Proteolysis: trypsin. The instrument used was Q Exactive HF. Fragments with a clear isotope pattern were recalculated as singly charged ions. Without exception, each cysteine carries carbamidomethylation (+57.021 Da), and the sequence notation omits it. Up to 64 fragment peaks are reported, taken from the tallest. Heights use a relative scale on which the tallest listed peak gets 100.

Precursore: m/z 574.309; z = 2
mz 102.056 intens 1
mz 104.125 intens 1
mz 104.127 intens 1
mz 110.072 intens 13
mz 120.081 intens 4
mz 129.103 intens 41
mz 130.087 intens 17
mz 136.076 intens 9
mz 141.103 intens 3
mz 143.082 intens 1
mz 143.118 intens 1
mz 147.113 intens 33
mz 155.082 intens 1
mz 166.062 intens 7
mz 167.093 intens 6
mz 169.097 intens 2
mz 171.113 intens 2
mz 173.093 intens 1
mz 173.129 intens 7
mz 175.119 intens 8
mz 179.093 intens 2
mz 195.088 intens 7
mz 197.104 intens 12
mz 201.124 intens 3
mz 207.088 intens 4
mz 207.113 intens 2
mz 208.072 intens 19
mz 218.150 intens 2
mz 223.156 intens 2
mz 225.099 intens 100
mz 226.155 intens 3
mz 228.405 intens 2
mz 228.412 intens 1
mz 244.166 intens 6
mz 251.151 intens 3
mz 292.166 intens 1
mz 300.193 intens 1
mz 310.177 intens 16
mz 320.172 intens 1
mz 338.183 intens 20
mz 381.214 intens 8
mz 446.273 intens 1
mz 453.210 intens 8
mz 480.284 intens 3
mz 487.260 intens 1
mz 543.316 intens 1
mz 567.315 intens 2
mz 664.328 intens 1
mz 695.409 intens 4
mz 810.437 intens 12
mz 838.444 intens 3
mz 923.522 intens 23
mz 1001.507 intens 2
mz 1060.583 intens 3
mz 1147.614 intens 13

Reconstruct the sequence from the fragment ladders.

The neutral mass is 1146.603 Da for the 2+ precursor at m/z 574.309.

y fragments, read from the C-terminus, starting with one water and one proton (19.018):
y1 147.113: +128.095 = K
y2 310.177: +163.064 = Y
y3 381.214: +71.037 = A
y4 480.284: +99.070 = V
y5 567.315: +87.031 = S
y6 695.409: +128.094 = K
y7 810.437: +115.028 = D
y8 923.522: +113.085 = L/I
y9 1060.583: +137.061 = H
Gap from the last y ion to MH+: 87.03 = S

b ions read from the N-terminal end; the starting point is a proton (1.007):
b2 225.099: +224.092 = a gap that may be H + S (this step gives no order)
b3 338.183: +113.084 = L/I
b4 453.210: +115.027 = D
b(n) 838.444: +385.234 = a gap (residues unknown)
b(n) 1001.507: +163.063 = Y
Step from the last b ion to MH+ less water: 128.09 = K

The peptide SHIDKSVAYK is the match, with a theoretical mass of 1146.603 Da. The masses do not tell L from I, so that choice is not read from the ladders.

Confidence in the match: 0.99
Peak identities:
m/z 110.072: imm. H
m/z 129.103: y1-H2O
m/z 130.087: y1-NH3
m/z 136.076: imm. Y
m/z 143.118: internal VA-CO
m/z 147.113: y1
m/z 171.113: internal VA
m/z 197.104: a2
m/z 207.088: b2-H2O
m/z 223.156: internal HI-CO
m/z 225.099: b2
m/z 251.151: internal HI
m/z 292.166: y2-H2O
m/z 310.177: y2
m/z 320.172: b3-H2O
m/z 338.183: b3
m/z 381.214: y3
m/z 453.210: b4
m/z 480.284: y4
m/z 567.315: y5
m/z 695.409: y6
m/z 810.437: y7
m/z 838.444: b8
m/z 923.522: y8
m/z 1001.507: b9
m/z 1060.583: y9
m/z 1147.614: prec